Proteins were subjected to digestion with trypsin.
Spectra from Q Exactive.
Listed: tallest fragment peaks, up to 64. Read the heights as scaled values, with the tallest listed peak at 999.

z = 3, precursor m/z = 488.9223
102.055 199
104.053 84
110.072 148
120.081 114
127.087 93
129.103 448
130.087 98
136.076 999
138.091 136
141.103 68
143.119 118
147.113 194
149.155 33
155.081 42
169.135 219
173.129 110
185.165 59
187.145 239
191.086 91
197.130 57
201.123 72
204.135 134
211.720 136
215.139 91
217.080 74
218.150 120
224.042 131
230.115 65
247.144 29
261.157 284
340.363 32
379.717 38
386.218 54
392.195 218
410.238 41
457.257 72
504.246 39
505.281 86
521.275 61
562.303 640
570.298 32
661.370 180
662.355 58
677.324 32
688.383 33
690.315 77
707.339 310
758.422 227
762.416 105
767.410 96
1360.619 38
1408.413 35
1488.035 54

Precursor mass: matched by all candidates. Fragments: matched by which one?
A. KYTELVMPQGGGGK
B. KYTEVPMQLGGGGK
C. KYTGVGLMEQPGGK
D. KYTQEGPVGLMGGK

D - KYTQEGPVGLMGGK. Matched fragment ions of the b and y series: 3 for A, 3 for B, 3 for C and 11 for D.

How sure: near certain
Assigned peaks:
102.06 → imm E
104.05 → imm M
127.09 → int GP-CO
129.10 → y1-H2O
130.09 → y1-NH3
136.08 → imm Y
147.11 → y1
155.08 → int GP
169.14 → int PV-CO
197.13 → int PV
204.14 → y2
230.12 → int TQ
261.16 → y3
379.72 → y8(2+)
392.20 → y4
504.25 → b4-NH3
505.28 → y5
521.28 → b4
562.30 → y6
661.37 → y7
690.32 → b6-NH3
707.34 → b6
758.42 → y8